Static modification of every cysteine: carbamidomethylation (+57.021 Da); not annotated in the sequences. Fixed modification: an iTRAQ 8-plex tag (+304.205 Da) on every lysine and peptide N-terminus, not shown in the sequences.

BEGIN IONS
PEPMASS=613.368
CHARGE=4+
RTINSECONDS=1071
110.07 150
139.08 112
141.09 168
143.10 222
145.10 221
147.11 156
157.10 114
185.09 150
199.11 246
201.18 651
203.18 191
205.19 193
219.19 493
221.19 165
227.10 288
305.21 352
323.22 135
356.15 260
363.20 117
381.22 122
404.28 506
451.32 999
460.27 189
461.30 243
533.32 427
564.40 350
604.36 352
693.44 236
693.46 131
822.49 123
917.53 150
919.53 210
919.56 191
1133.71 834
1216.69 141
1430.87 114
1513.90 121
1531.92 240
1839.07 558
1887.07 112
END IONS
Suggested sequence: VEAPKPSLTPEELK
Certainty: almost certain
PTMs: only the fixed ones
Chemical formula: C90[13C]21H188N25[15N]3O32
Measured neutral mass: 2449.443 Da
Order not fixed by the main ion series: P4-K5, P6-L8
Fragment ions: y1 (451.32) | b5 (1133.71) | b1 (404.28) | b2 (533.32) | b3 (604.36) | cleaved tag (305.21) | y2 (564.40) | internal PE (227.10) | internal PEE (356.15) | internal TP (199.11) | b9 (1531.92) | y3 (693.44) | y5 (919.53) | y5++ (460.27) | internal PS (185.09) | y4 (822.49) | b9-H2O (1513.90) | internal PS-CO (157.10) | b8 (1430.87) | b12 (1887.07)

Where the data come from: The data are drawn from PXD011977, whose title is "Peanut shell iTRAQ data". Derived from Arachis hypogaea. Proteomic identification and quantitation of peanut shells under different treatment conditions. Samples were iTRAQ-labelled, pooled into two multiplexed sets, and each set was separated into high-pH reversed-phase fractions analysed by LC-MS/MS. Recorded for this sample: run type: fraction series; material: shell; extract: high-pH reversed-phase peptide fraction; itraq channels: mixed treatment conditions. Digestion was done with trypsin. Tandem mass spectra were obtained on TripleTOF 5600.